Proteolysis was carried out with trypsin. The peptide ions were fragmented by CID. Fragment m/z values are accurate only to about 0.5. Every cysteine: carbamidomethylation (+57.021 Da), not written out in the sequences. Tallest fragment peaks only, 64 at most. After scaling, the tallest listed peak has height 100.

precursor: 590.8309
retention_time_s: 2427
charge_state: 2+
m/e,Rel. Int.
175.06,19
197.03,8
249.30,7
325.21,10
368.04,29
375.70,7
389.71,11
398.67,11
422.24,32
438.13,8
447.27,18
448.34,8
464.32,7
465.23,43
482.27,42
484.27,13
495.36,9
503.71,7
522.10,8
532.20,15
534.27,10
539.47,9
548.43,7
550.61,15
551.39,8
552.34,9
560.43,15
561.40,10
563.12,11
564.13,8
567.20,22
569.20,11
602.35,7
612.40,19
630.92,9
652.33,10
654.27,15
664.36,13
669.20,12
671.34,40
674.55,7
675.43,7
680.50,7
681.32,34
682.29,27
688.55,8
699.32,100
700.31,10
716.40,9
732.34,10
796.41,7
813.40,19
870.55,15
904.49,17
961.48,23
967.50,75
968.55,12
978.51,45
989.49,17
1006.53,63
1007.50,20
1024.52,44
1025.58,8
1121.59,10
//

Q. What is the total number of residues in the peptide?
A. The peptide is 11 residues long.

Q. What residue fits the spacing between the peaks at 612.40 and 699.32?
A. The observed gap, 86.92, agrees with the residue mass of serine (S), 87.03.

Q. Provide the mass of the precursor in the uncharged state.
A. 1179.647 Da; that is (m/z − 1.00728) times 2.

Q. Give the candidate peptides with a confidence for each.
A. RGPGPFSPPLR (99%)

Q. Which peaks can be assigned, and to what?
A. 175.06 y1+ | 197.03 b2-NH3+ | 368.04 b4+ | 447.27 b5-H2O+ or b9++ | 464.32 y4-H2O+ | 465.23 b5+ | 482.27 y4+ | 484.27 y9++ | 569.20 y5+ | 612.40 b6+ | 681.32 b7-H2O+ | 699.32 b7+ | 700.31 b7+ M+1 | 716.40 y6+ | 813.40 y7+ | 870.55 y8+ | 967.50 y9+ | 968.55 y9+ M+1 | 989.49 b10-NH3+ | 1006.53 b10+ | 1024.52 y10+ | 1025.58 y10+ M+1